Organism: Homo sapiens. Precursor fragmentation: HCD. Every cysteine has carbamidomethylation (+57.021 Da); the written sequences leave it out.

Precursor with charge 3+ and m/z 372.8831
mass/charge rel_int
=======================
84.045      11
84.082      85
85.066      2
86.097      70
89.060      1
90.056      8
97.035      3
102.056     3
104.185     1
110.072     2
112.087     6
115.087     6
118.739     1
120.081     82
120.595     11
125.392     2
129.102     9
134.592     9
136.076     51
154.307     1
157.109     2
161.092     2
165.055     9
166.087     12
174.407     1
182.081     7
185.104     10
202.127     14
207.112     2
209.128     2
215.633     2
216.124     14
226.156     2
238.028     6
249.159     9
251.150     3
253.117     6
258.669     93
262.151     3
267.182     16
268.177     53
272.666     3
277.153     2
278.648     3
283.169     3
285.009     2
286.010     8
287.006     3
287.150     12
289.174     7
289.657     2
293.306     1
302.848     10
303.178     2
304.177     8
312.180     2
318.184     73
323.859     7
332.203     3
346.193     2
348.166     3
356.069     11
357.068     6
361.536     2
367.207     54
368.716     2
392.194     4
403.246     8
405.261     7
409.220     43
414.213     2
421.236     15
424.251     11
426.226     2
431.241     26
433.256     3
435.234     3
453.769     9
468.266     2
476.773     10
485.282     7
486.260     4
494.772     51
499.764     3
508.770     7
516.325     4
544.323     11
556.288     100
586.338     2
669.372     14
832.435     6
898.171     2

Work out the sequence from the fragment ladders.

With a charge of 3+, the precursor at m/z 372.8831 amounts to 1115.627 Da as a neutral molecule.

The y-ion series, read from the C-terminus, with a start of 19.018 (water plus a proton):
y1 166.087: +147.069 = F
y2 253.117: +87.030 = S
y3 409.220: +156.103 = R
y4 556.288: +147.068 = F
y5 669.372: +113.084 = L/I
y6 832.435: +163.063 = Y
Whole peptide (MH+) minus the last y ion: 284.20 = possibly K + R

Together the steps give <284.20>YLFRSF, with each open stretch written as its mass. I and L are not distinguished.

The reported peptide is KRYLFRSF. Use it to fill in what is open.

284.20 Da is KR, whose residues add up to 284.196.
Peptide mass: 1115.624 Da (calculated).

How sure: confident
Fragment annotation: 84.082: immonium K-NH3 | 86.097: immonium L/I | 112.087: immonium R-NH3 | 120.081: immonium F | 134.592: b2-NH3 2+ | 136.076: immonium Y | 166.087: y1 | 215.633: b3-H2O 2+ | 216.124: b3-NH3 2+ | 249.159: int(YL-CO) | 253.117: y2 | 268.177: b2-NH3 | 272.666: b4-NH3 2+ | 277.153: int(YL) | 278.648: y4 2+ | 304.177: int(FR) | 367.207: prec-NH3 3+ | 392.194: y3-NH3 | 409.220: y3 | 424.251: b6-NH3 2+ | 431.241: b3-NH3 | 433.256: int(RYL) | 486.260: y7-NH3 2+ | 494.772: y7 2+ | 544.323: b4-NH3 | 556.288: y4 | 669.372: y5 | 832.435: y6